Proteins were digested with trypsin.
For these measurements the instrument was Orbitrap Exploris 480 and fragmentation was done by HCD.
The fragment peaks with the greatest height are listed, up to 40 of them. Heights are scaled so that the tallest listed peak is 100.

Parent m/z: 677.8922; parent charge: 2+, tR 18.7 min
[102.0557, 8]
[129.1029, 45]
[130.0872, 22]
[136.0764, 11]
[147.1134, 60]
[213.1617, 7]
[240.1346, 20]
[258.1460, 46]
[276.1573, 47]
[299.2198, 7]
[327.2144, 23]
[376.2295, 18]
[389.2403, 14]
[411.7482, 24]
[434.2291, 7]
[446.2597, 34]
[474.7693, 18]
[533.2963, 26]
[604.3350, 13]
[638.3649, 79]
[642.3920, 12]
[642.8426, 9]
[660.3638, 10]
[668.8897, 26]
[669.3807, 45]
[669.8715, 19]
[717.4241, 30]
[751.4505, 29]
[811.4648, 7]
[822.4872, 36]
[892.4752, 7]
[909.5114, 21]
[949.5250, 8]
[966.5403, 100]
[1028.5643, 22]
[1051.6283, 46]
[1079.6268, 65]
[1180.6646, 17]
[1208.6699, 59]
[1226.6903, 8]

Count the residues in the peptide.
It has 13 residues.

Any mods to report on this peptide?
Nope.

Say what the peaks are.
y1 +K	147.1134
y2 +E	276.1573
y3 +I	389.2403
y4 +G	446.2597
y5 +S	533.2963
y6 +A	604.3350
y7 +L	717.4241
y10 +PVD	1028.5643
b3 +RAV	327.2144
b6 +PVD	638.3649
b7 +L	751.4505
b7++	376.2295
b8 +A	822.4872
b8++	411.7482
b9 +S	909.5114
b10 +G	966.5403
b11 +I	1079.6268
b12 +E	1208.6699
y1-H2O	129.1029
y1-NH3	130.0872
y2-H2O	258.1460
y12-H2O	1180.6646
b10-NH3	949.5250
b10-H2O++	474.7693
a3	299.2198
a11	1051.6283
prec-H2O++	668.8897
prec-NH3++	669.3807
immonium E	102.0557

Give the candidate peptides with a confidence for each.
RAVPVDLASGIEK (very strong)

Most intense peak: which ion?
The ion b10 accounts for m/z 966.5403: the first 10 residues (RAVPVDLASG), charge 1+.

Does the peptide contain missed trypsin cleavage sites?
The peptide has 1, after R1.

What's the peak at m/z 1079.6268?
m/z 1079.6268 is assigned as b11, that is, the first 11 residues (RAVPVDLASGI), charge 1+.